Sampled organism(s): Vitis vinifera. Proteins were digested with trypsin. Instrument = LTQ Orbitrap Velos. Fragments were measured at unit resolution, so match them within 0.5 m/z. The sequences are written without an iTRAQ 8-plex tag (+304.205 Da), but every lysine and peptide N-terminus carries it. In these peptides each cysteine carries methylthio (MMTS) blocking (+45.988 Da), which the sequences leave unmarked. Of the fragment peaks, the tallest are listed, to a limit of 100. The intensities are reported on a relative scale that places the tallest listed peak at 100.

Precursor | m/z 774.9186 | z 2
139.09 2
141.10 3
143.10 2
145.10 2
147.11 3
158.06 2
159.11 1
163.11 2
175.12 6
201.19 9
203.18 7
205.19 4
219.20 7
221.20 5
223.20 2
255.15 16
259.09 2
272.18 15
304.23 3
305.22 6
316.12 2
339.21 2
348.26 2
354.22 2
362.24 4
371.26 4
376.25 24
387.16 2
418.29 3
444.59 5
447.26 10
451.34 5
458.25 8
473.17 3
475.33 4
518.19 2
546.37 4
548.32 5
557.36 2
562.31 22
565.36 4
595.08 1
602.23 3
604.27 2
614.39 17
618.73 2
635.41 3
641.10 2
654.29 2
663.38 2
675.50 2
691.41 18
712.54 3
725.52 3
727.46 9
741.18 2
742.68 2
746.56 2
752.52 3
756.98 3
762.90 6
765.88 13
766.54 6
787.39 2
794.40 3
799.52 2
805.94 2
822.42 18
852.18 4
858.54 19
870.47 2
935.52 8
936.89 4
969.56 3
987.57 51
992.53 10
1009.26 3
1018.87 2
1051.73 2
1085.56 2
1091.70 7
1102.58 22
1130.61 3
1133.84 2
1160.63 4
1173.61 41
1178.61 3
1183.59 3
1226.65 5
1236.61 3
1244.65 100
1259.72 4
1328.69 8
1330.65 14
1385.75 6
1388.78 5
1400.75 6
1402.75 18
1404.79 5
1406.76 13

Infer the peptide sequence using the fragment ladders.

Precursor at m/z 774.9186 and 2+, hence neutral mass 1547.823 Da.

y series, read from the C-terminus, beginning at water plus a proton (19.018):
y1 175.12: +156.10 = R
y2 272.18: +97.06 = P
y3 371.26: +99.08 = V
y4 458.25: +86.99 = S
y5 557.36: +99.11 = V
y6 614.39: +57.03 = G
y7 727.46: +113.07 = L/I
y8 858.54: +131.08 = M
y9 987.57: +129.03 = E
y10 1102.58: +115.01 = D
y11 1173.61: +71.03 = A
Taking the last y ion from MH+ leaves 375.22 = A with the terminal +304.21

b-ion ladder, read starting at the N-terminus, from a single proton (1.007):
b1 376.25: +375.24 = A with the terminal +304.21
b2 447.26: +71.01 = A
b3 562.31: +115.05 = D
b4 691.41: +129.10 = E
b5 822.42: +131.01 = M
b6 935.52: +113.10 = L/I
b7 992.53: +57.01 = G
b8 1091.70: +99.17 = V
b9 1178.61: +86.91 = S
From the last b ion up to MH+ less water: 352.21 = a stretch of undetermined residues

AADEMIGVSVPR matches; calculated mass 1547.828 Da. The ladders do not distinguish L from I.

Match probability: 0.99
What each peak is: 175.12 (y1+) | 272.18 (y2+) | 371.26 (y3+) | 458.25 (y4+) | 557.36 (y5+) | 614.39 (y6+) | 727.46 (y7+) | 858.54 (y8+) | 987.57 (y9+) | 1102.58 (y10+) | 1173.61 (y11+) | 376.25 (b1+) | 447.26 (b2+) | 562.31 (b3+) | 691.41 (b4+) | 822.42 (b5+) | 935.52 (b6+) | 992.53 (b7+) | 1091.70 (b8+) | 1178.61 (b9+) | 158.06 (y1-NH3+) | 255.15 (y2-NH3+) | 969.56 (y9-H2O+) | 1085.56 (y10-NH3+) | 1160.63 (b9-H2O+) | 1259.72 (b10-H2O+) | 348.26 (a1+) | 794.40 (a5+) | 765.88 (p-H2O++)